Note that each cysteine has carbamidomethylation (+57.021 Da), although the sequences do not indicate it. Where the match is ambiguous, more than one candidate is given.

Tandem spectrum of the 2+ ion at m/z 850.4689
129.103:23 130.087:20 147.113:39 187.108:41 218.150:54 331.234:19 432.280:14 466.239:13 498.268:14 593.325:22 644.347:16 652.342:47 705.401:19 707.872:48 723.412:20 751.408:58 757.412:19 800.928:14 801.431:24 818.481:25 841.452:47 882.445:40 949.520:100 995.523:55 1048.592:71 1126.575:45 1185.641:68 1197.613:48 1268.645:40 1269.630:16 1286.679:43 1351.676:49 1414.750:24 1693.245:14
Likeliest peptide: VSVGATHVMLMAATLAK (firm, 99%)
Elemental formula: C74H130N20O21S2
Monoisotopic mass: 1698.9161 Da
Matched intensity: 95%
Backbone bonds with an ion: 15 of 16
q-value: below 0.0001
Protein match: UDP-N-acetylglucosamine 1-carboxyvinyltransferase (murA, Q57F97)
Protein's organism: Brucella abortus
Observed mass: 1698.923 Da
Order taken from the database: G4-A5
Peak assignments: 129.103 [y1-H2O]; 130.087 [y1-NH3]; 147.113 [y1]; 187.108 [b2]; 218.150 [y2]; 331.234 [y3]; 432.280 [y4]; 498.268 [b10²⁺]; 593.325 [y11²⁺]; 652.342 [b7]; 705.401 [y7]; 707.872 [y14²⁺]; 723.412 [a8]; 751.408 [b8]; 757.412 [y15²⁺]; 800.928 [y16²⁺]; 801.431 [y16²⁺ 13C]; 818.481 [y8]; 841.452 [precursor-H2O²⁺]; 882.445 [b9]; 949.520 [y9]; 995.523 [b10]; 1048.592 [y10]; 1126.575 [b11]; 1185.641 [y11]; 1197.613 [b12]; 1268.645 [b13]; 1286.679 [y12]; 1351.676 [b14-H2O]; 1414.750 [y14]

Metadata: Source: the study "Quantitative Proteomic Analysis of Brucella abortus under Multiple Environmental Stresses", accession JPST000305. Source species: Brucella abortus. Sample conditions: strain: 104-M; material: cells. Proteins were cut into peptides with trypsin. The instrument used was Q Exactive.